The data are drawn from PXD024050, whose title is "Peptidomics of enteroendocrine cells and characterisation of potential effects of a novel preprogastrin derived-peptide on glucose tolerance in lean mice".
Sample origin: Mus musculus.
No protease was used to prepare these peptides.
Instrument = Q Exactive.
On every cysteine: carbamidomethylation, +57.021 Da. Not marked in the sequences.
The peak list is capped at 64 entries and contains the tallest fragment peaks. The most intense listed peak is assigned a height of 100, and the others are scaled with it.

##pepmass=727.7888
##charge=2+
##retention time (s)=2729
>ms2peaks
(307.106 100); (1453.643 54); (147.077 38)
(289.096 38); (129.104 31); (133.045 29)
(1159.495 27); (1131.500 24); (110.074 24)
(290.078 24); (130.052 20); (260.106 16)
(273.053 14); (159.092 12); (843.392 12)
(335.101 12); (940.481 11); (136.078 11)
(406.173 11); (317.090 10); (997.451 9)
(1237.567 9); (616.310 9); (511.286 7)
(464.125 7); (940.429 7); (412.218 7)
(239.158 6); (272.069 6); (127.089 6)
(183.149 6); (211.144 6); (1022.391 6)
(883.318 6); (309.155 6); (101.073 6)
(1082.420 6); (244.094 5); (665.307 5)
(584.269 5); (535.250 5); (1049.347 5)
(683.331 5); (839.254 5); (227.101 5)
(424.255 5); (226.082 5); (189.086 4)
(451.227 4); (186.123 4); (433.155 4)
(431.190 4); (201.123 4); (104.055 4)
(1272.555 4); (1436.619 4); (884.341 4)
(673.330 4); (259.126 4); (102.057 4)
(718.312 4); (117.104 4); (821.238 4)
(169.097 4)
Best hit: SSCMGDSGGPLVCQ
Probability: 0.90
Other candidates: none found
Calculated mass: 1453.5636 Da; Mass error: -0.4 ppm; Matched intensity: 34%; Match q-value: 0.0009; Observed mass: 1453.563 Da; Order taken from the database: S1-C3, M4-G8, P10-L11
Peak assignments:
| m/z | ion |
|---|---|
| 147.077 | y1 |
| 307.106 | y2 |
| 406.173 | y3 |
| 616.310 | y5 |
| 673.330 | y6 |
| 335.101 | b3 |
| 839.254 | b9 |
| 289.096 | y2-H2O |
| 290.078 | y2-NH3 |
| 317.090 | b3-H2O |
| 464.125 | int. CMGD |